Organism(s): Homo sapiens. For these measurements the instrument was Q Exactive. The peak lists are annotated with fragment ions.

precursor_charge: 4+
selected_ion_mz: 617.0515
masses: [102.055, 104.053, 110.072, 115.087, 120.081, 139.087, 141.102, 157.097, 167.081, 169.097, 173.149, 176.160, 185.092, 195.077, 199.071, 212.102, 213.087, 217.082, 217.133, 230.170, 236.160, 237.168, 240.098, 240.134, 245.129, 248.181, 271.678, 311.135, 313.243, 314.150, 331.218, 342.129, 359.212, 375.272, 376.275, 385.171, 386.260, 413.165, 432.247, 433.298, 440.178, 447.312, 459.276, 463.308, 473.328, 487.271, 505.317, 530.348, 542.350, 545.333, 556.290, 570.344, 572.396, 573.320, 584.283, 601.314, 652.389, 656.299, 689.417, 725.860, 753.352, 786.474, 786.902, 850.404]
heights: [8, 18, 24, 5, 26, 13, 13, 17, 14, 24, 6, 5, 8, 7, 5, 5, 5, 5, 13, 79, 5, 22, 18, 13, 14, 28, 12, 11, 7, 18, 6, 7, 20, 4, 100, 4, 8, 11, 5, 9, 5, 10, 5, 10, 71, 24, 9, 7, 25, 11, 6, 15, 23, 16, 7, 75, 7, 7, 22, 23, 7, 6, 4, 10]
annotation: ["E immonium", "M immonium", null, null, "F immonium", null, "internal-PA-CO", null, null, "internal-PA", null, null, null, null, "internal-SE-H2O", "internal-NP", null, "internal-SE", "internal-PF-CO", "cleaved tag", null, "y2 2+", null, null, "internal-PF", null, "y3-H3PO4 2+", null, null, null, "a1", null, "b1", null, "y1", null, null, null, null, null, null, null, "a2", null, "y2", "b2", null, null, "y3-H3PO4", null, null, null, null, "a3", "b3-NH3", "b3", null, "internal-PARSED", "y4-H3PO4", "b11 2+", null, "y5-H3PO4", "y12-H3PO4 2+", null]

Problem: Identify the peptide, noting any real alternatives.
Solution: [+229.1629]-EQNPPPARSEDMPFS[+79.9663]PK[+229.1629]
Match confidence: very strong